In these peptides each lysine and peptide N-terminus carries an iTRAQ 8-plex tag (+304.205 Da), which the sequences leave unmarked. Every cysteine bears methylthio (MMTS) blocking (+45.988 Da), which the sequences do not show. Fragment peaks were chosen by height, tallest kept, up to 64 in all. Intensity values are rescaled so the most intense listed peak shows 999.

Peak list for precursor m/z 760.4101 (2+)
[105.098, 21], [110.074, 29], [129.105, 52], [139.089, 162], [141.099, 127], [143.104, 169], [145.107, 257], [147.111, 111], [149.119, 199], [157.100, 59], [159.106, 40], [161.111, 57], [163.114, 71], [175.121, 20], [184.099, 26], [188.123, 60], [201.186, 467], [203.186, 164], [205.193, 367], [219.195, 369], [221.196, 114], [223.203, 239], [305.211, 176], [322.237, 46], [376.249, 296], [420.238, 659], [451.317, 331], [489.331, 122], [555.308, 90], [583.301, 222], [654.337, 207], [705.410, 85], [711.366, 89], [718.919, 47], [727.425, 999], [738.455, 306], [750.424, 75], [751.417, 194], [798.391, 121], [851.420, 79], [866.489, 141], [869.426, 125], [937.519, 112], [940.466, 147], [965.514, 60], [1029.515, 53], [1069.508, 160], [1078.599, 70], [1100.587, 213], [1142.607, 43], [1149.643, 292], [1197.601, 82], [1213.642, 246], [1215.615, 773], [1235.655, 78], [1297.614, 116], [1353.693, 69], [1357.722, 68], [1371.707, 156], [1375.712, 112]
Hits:
1. DYAGSAAEK (prob. 99%)
Calculated monoisotopic mass: 1518.8139 Da
Precursor mass error: -5.5 ppm
Share of listed intensity explained: 28%
Cleavages seen: 8 of 8
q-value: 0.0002
Observed mass: 1518.806 Da
Order not fixed by the main ion series: none
Peaks accounted for:
[105.098, 21] [?], [110.074, 29] [?], [129.105, 52] [?], [139.089, 162] [?], [141.099, 127] [?], [143.104, 169] [?], [145.107, 257] [?], [147.111, 111] [?], [149.119, 199] [?], [157.100, 59] [?], [159.106, 40] [?], [161.111, 57] [?], [163.114, 71] [?], [175.121, 20] [?], [184.099, 26] [?], [188.123, 60] [?], [201.186, 467] [?], [203.186, 164] [?], [205.193, 367] [?], [219.195, 369] [?], [221.196, 114] [?], [223.203, 239] [?], [305.211, 176] [whole tag], [322.237, 46] [?], [376.249, 296] [?], [420.238, 659] [b(1)], [451.317, 331] [y(1)], [489.331, 122] [?], [555.308, 90] [a(2)], [583.301, 222] [b(2)], [654.337, 207] [b(3)], [705.410, 85] [y(4)-NH3], [711.366, 89] [b(4)], [718.919, 47] [?], [727.425, 999] [?], [738.455, 306] [?], [750.424, 75] [?], [751.417, 194] [?], [798.391, 121] [b(5)], [851.420, 79] [b(6)-H2O], [866.489, 141] [y(6)], [869.426, 125] [b(6)], [937.519, 112] [y(7)], [940.466, 147] [b(7)], [965.514, 60] [?], [1029.515, 53] [?], [1069.508, 160] [b(8)], [1078.599, 70] [?], [1100.587, 213] [y(8)], [1142.607, 43] [?], [1149.643, 292] [?], [1197.601, 82] [?], [1213.642, 246] [?], [1215.615, 773] [?], [1235.655, 78] [?], [1297.614, 116] [?], [1353.693, 69] [?], [1357.722, 68] [?], [1371.707, 156] [?], [1375.712, 112] [?]

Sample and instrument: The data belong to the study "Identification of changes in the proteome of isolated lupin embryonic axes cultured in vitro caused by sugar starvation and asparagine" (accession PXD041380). The study covers Lupinus albus and Lupinus mutabilis. Recorded for this sample: material: embryonic axes; time: 96 h in vitro culture; medium: Heller medium. The sample was digested using trypsin. The mass spectrometer used for acquisition was Q Exactive.